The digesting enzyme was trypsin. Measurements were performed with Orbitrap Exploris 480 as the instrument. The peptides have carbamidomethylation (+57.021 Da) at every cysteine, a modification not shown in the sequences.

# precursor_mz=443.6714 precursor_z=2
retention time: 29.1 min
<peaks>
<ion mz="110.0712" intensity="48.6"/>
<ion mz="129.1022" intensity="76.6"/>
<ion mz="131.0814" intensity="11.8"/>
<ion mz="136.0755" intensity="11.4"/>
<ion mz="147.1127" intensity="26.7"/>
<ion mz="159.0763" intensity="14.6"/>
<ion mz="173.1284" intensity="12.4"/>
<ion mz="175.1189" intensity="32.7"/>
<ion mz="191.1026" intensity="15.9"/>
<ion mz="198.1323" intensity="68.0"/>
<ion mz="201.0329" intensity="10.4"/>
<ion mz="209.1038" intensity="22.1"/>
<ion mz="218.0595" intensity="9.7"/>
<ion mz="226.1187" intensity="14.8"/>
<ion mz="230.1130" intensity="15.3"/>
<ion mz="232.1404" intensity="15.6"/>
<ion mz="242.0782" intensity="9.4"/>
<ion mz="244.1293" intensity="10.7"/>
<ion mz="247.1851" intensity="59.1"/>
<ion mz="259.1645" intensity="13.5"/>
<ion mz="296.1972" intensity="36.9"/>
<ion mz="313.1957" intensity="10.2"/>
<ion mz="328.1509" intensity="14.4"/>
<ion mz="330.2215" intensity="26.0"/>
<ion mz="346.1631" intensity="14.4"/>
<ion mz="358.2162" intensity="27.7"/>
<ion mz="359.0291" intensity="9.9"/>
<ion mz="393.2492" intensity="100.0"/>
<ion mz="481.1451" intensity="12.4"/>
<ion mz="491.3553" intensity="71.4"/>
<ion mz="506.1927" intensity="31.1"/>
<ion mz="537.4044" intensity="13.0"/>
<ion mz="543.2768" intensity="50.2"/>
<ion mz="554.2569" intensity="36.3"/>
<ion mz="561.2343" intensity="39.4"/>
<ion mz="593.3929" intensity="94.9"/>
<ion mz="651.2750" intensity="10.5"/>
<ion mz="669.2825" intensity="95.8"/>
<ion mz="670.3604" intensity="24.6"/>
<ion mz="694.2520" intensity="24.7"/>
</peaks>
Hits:
1. GCDTYDR, 90%
Chemical formula: C34H51N11O15S
Precursor mass error: -0.5 ppm
Share of listed intensity explained: 16%
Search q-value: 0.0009
Explained peaks: 136.0755 (immonium Y), 175.1189 (y1), 218.0595 (b2), 554.2569 (y4), 651.2750 (y5-H2O), 669.2825 (y5)